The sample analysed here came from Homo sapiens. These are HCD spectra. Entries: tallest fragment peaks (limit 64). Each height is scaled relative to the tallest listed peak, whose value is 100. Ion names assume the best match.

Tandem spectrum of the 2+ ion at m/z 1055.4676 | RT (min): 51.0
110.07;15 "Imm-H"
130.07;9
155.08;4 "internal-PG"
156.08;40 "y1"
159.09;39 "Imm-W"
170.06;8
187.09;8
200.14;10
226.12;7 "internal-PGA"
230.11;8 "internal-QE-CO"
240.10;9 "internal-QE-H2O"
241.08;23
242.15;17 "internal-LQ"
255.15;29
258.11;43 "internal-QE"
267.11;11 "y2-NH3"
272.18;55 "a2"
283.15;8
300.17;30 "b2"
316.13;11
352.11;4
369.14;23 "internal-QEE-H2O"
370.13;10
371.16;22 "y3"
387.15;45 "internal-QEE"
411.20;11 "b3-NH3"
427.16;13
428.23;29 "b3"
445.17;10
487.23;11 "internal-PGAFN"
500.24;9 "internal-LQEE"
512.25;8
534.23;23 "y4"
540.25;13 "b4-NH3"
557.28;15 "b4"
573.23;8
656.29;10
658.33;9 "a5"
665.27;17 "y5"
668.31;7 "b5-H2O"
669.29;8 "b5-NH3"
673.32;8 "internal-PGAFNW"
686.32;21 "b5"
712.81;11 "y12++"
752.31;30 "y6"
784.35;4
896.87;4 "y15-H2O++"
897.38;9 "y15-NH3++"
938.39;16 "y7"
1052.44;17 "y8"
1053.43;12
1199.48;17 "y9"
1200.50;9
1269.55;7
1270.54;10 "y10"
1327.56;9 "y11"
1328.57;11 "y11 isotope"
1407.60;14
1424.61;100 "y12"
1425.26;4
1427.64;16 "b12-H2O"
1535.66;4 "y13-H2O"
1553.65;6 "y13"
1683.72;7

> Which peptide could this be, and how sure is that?
WLQEEPGAFNWSMYSQH 0.99

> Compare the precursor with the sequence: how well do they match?
That is an error of +7.4 ppm, since the calculated m/z is 1055.4598.

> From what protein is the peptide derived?
Phenylethanolamine N-methyltransferase (PNMT, P11086), residues 113 to 129.

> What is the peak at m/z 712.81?
Identity of m/z 712.81: y12++ - the last 12 residues (PGAFNWSMYSQH), charge 2+.

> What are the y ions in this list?
y1, y3, y4, y5, y6, y7, y8, y9, y10, y11, y12 and y13.